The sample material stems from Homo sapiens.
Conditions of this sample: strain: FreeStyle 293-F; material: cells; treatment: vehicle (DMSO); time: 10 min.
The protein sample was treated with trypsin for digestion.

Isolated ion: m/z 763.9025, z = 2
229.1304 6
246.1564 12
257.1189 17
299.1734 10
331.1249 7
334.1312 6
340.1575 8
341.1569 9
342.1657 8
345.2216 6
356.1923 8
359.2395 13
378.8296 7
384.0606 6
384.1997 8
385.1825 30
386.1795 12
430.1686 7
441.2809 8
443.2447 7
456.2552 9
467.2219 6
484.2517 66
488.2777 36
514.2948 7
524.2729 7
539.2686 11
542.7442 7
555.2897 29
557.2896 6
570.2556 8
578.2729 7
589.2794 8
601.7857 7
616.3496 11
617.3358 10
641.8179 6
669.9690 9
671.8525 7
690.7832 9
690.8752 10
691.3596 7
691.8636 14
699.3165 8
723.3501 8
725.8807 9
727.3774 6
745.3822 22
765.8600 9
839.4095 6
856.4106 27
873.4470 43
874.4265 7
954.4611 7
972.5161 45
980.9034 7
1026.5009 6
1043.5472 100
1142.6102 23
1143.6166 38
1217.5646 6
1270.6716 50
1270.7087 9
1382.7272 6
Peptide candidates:
* (+57.02)-AQQVAVQEQEIAR	more likely than not
Neutral mass: 1525.790 Da
Assigned peaks: {"a2": 229.1304, "y2": 246.1564, "int(QVA)": 299.1734, "int(QQV)": 356.1923, "y3": 359.2395, "b3": 385.1825, "a4": 456.2552, "b4-NH3": 467.2219, "b4": 484.2517, "y4": 488.2777, "b5": 555.2897, "y12-NH3^2+": 691.3596, "y6-H2O": 727.3774, "y6": 745.3822, "y7-NH3": 856.4106, "y7": 873.4470, "y8": 972.5161, "y9": 1043.5472, "y10": 1142.6102, "y11": 1270.6716}